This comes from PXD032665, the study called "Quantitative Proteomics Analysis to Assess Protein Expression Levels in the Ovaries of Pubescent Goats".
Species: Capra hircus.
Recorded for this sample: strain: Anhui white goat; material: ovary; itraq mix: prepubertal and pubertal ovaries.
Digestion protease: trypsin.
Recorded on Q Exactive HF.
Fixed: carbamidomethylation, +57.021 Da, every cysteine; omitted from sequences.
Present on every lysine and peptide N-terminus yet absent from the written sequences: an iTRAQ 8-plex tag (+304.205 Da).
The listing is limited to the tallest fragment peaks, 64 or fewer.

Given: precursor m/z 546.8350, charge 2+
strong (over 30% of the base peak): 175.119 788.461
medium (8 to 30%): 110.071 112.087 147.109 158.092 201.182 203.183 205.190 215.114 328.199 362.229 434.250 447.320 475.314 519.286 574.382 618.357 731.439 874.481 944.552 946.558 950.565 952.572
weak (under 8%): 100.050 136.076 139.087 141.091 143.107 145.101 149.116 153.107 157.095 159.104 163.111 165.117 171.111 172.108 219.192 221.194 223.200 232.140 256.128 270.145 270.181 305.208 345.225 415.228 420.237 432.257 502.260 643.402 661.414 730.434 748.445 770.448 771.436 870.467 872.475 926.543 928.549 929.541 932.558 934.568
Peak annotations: 112.087 (imm(R-NH3)) | 158.092 (y1-NH3) | 175.119 (y1) | 215.114 (y2-NH3) | 232.140 (y2) | 328.199 (y3-NH3) | 345.225 (y3) | 362.229 (b1) | 415.228 (y4-NH3) | 432.257 (y4) | 447.320 (a2) | 475.314 (b2) | 502.260 (y5-NH3) | 519.286 (y5) | 574.382 (b3) | 618.357 (y6) | 643.402 (b4-H2O) | 661.414 (b4) | 730.434 (b5-H2O) | 731.439 (y7) | 748.445 (b5)
Peptide call: GLVSSLGR
Match confidence: 95%
Modifications: only the fixed ones; Matched intensity: 37%; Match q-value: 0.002; Measured neutral mass: 1091.655 Da; Order not shown by the fragments: none